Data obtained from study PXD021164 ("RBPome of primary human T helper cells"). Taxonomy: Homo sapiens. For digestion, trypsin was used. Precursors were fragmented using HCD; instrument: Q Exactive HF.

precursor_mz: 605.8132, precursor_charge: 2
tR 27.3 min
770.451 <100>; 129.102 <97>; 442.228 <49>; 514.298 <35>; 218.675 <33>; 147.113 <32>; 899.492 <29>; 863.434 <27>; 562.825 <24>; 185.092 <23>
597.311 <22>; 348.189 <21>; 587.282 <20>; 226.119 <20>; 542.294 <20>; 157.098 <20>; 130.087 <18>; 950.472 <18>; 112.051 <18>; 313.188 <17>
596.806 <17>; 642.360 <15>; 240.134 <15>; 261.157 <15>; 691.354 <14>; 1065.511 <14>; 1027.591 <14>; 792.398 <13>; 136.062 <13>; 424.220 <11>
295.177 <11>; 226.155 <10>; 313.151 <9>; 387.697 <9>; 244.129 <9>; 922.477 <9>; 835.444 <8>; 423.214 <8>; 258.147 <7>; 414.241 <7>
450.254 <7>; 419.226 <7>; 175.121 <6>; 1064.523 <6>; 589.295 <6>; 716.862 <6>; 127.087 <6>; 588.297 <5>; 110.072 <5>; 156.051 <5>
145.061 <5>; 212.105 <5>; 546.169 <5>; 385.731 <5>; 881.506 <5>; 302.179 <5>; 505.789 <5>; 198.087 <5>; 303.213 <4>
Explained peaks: 129.102 -> y1-H2O, 130.087 -> y1-NH3, 147.113 -> y1, 244.129 -> y2-NH3, 261.157 -> y2, 348.189 -> y3, 387.697 -> b6-H2O^2, 419.226 -> y4, 423.214 -> b7-H2O^2, 596.806 -> prec-H2O^2, 597.311 -> prec-H2O^2 13C, 691.354 -> b5, 792.398 -> b6, 835.444 -> a7, 863.434 -> b7, 922.477 -> a8, 950.472 -> b8, 1064.523 -> b9
Interpretation: [Carbamidomethyl]-RLSYNTASNK, 0.60